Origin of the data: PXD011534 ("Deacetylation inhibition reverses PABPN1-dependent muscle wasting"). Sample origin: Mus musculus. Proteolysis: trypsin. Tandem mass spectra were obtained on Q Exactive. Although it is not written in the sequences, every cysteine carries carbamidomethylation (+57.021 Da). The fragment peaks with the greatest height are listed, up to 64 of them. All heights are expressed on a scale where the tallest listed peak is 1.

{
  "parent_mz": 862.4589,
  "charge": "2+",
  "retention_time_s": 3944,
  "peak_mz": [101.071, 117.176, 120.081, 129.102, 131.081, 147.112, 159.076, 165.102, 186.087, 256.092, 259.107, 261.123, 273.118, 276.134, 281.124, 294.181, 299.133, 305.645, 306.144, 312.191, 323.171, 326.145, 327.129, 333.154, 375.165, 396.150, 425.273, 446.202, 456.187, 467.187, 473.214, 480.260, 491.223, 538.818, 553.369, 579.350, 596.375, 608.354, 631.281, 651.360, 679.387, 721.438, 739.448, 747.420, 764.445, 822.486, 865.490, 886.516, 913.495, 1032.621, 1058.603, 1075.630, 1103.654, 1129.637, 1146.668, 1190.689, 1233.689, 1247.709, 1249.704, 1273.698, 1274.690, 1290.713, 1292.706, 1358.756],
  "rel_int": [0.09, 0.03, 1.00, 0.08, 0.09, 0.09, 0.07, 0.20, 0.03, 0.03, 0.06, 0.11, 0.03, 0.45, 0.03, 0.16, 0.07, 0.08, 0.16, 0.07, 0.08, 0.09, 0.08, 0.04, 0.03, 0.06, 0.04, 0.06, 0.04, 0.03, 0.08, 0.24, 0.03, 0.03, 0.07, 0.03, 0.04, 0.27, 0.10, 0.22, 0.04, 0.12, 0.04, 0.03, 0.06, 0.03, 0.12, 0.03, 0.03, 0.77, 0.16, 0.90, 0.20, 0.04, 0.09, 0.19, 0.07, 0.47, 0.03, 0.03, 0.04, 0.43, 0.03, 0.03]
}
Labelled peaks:
- 147.112: y1
- 294.181: y2
- 480.260: y3
- 651.360: y4
- 764.445: y5
- 865.490: y6
- 1075.630: y8
- 1146.668: y9
- 1233.689: y10
- 1290.713: y11
- 159.076: b2
- 306.144: b3
- 491.223: b5
- 129.102: y1-H2O
- 747.420: y5-NH3
- 1058.603: y8-NH3
- 1129.637: y9-NH3
- 1273.698: y11-NH3
- 473.214: b5-H2O
- 631.281: b7-H2O
- 131.081: a2
- 186.087: internal-QG
- 273.118: internal-QGS
- 276.134: internal-FQ
- 312.191: internal-PLT
- 333.154: internal-FQG
- 425.273: internal-PLTI
- 596.375: internal-PLTIK[+43.0058]
- 101.071: immonium Q
- 120.081: immonium F
Possible peptides:
- SAFQGSAPLTIK[+43.0058]WFK | fairly confident
Calculated monoisotopic mass: 1722.9093 Da | Mass error: -3.5 ppm | Share of listed intensity explained: 59% | Backbone bonds with an ion: 12 of 14 | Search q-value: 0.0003 | Organism: Mus musculus | Residues whose order the peaks leave open: S1-A2, P8-L9